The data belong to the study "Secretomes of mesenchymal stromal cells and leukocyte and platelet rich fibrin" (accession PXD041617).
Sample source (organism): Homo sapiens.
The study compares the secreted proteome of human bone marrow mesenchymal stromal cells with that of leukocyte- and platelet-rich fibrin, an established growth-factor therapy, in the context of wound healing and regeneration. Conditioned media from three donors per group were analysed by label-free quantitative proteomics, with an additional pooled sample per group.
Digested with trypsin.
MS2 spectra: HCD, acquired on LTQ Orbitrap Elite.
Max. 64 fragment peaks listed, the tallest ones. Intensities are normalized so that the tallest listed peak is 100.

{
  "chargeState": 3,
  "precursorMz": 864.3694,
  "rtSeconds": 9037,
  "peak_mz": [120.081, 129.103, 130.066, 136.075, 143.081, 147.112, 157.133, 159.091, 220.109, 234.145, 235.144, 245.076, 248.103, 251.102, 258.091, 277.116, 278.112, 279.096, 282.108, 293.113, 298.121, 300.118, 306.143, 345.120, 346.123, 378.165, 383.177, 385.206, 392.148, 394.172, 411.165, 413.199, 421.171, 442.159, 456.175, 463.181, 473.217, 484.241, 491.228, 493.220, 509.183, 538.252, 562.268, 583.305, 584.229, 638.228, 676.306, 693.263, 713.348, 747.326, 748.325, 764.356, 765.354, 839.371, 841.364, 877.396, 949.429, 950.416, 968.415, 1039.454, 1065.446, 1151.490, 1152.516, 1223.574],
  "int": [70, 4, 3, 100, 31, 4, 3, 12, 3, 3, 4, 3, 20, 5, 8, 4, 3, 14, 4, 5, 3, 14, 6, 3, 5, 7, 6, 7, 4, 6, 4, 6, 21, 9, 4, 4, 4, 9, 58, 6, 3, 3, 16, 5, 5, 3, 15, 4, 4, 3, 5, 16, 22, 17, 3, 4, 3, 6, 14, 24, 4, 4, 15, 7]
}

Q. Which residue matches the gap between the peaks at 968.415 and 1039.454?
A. The step is 71.039; alanine (A) has residue mass 71.037 and matches it.

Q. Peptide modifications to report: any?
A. Yes, the following: carbamylation on the N-terminus and carbamidomethylation on C19.

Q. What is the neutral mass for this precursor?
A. 2590.086 Da, which is the difference m/z − 1.00728 multiplied by 3.

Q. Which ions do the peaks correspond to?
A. 120.08 (Imm-F); 129.10 (y1-H2O); 136.08 (Imm-Y); 143.08 (b1); 147.11 (y1); 234.15 (y2); 245.08 (internal DE); 251.10 (internal YD-CO); 258.09 (internal PC[Carbamidomethyl]); 277.12 (internal EF); 278.11 (internal YN); 279.10 (internal YD); 293.11 (internal YE); 306.14 (b2); 345.12 (internal PC[Carbamidomethyl]S); 346.12 (internal ETD); 385.21 (internal AIAE); 394.17 (y3); 421.17 (b3); 442.16 (internal YDY); 456.18 (internal YYE); 463.18 (internal DEFA); 473.22 (y4-H2O); 491.23 (y4); 562.27 (y5); 584.23 (b4); 676.31 (y6); 839.37 (y7); 950.42 (y8-H2O); 968.42 (y8); 1039.45 (y9); 1152.52 (y10); 1223.57 (y11)

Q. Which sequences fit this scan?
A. [Carbamyl]-VYDYYETDEFAIAEYNAPC[Carbamidomethyl]SK [85%]

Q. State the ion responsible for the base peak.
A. The signal at m/z 136.075 is annotated Imm-Y: the immonium ion of tyrosine.

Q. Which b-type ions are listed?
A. b1, b2, b3 and b4.

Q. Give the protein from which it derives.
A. Alpha-2-macroglobulin (A2M, P01023), residues 1449 to 1469.